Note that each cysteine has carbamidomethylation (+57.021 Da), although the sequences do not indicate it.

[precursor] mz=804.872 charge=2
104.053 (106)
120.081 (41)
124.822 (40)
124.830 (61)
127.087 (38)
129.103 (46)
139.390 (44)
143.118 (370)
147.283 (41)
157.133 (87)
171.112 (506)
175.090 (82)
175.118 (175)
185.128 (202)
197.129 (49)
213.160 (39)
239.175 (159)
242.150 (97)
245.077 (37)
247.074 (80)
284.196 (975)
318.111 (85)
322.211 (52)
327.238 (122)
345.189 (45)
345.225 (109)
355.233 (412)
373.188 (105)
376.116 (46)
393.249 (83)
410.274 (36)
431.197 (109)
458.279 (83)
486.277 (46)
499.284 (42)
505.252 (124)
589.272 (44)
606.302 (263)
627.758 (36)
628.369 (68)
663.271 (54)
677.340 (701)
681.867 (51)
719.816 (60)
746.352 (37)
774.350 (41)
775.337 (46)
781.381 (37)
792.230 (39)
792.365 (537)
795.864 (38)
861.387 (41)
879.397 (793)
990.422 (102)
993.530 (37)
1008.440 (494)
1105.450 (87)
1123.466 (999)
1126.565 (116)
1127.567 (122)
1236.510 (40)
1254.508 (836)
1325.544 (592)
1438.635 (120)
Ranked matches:
  GILAMDESN[Deamidated]ATCGLR, 99%
Modified residues: deamidation on N9
Monoisotopic mass: 1607.7283 Da
Cleavages seen: 12 of 14
Protein: Fructose-bisphosphate aldolase (AXG93_4542s1060, A0A176W271)
Protein positions: 68-82
Taxon: Marchantia polymorpha
Fragment matches: M immonium = 104.053, a2 = 143.118, int LA-CO = 157.133, b2 = 171.112, y1 = 175.118, int LA = 185.128, int DE = 245.077, int MD = 247.074, b3 = 284.196, int AMD = 318.111, a4 = 327.238, y3 = 345.225, b4 = 355.233, int MDE = 376.116, y8-H2O++ = 431.197, a5 = 458.279, b5 = 486.277, y4 = 505.252, y5-NH3 = 589.272, y5 = 606.302, y11++ = 627.758, y12++ = 663.271, y6 = 677.340, y13++ = 719.816, y7-H2O = 774.350, y7-NH3 = 775.337, y7 = 792.365, precursor-H2O++ = 795.864, y8-H2O = 861.387, y8 = 879.397, y9-H2O = 990.422, y9 = 1008.440, y10-H2O = 1105.450, y10 = 1123.466, y11 = 1254.508, y12 = 1325.544, y13 = 1438.635

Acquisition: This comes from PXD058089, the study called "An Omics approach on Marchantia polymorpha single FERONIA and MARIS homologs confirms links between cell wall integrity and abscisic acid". Biological source: Marchantia polymorpha. Experimental condition: run type: fraction series; material: thallus with rhizoids; pooled conditions: Tak-1, Tak-2, Mpfer-1, Mpmri-1; extract: strong cation exchange fractionation; fraction: SCX fraction 5. Protein cleavage by trypsin. Mass spectrometer: Q Exactive Plus. Fragmentation method: HCD.